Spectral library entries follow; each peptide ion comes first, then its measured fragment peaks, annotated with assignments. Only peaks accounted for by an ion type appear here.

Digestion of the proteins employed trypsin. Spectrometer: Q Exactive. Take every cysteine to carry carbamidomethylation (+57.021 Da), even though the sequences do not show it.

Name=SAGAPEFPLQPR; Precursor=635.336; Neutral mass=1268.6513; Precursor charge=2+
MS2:
101.0704 ... 32 "imm. Q"
120.0813 ... 53 "imm. F"
129.0666 ... 24 "internal AG"
131.0820 ... 186 "a2"
159.0767 ... 296 "b2"
175.1196 ... 43 "y1"
183.1491 ... 26 "internal PL-CO"
198.0878 ... 26 "b3-H2O"
199.1084 ... 172 "internal PE-CO"
211.1448 ... 28 "internal PL"
216.0986 ... 709 "b3"
227.1031 ... 338 "internal PE"
255.1454 ... 55 "y2-NH3"
259.1404 ... 88 "a4"
269.1253 ... 17 "b4-H2O"
272.1723 ... 121 "y2"
287.1353 ... 45 "b4"
339.2036 ... 124 "internal PLQ"
366.1788 ... 19 "b5-H2O"
374.1722 ... 96 "internal PEF"
400.2310 ... 24 "y3"
486.2718 ... 24 "internal FPLQ"
513.3167 ... 41 "y4"
593.3413 ... 27 "y5-NH3"
610.3694 ... 596 "y5"
712.3679 ... 32 "internal PEFPLQ"
740.4181 ... 27 "y6-NH3"
757.4369 ... 499 "y6"
868.4659 ... 23 "y7-H2O"
886.4780 ... 201 "y7"
966.5065 ... 27 "y8-NH3"
983.5314 ... 999 "y8"
1111.5891 ... 50 "y10"
//
Chance of being right: 0.99

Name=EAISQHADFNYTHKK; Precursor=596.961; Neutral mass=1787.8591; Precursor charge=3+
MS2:
102.0556 ... 157 "a1"
110.0720 ... 999 "imm. H"
120.0809 ... 234 "imm. F"
129.1023 ... 574 "y1-H2O"
130.0865 ... 169 "y1-NH3"
136.0761 ... 208 "imm. Y"
147.1128 ... 160 "y1"
173.0923 ... 314 "a2"
201.0867 ... 273 "b2"
275.2076 ... 242 "y2"
296.1599 ... 67 "b3-H2O"
412.2688 ... 129 "y3"
630.8160 ... 65 "y10^2+"
1052.5232 ... 111 "y8"
1123.5308 ... 115 "y9"
//
Chance of being right: 0.99

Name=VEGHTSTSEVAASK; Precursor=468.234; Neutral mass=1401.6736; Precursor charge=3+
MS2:
102.0552 ... 255 "imm. E"
110.0718 ... 548 "imm. H"
129.1026 ... 999 "y1-H2O"
130.0865 ... 376 "y1-NH3"
143.0822 ... 65 "internal AA"
147.1134 ... 442 "y1"
167.0930 ... 134 "internal GH-CO"
171.1131 ... 67 "internal VA"
189.0872 ... 89 "internal TS"
195.0878 ... 314 "internal GH"
201.1232 ... 228 "a2"
216.1344 ... 164 "y2-H2O"
217.0821 ... 71 "internal SE"
229.1194 ... 72 "b2"
234.1456 ... 521 "y2"
278.1252 ... 69 "internal GHT-H2O"
296.1379 ... 81 "internal GHT"
305.1846 ... 333 "y3"
324.1300 ... 120 "internal EGH"
376.2188 ... 400 "y4"
395.2035 ... 61 "a4"
423.2015 ... 67 "b4"
475.2873 ... 95 "y5"
550.2726 ... 84 "y11-H2O^2+"
//
Chance of being right: 0.99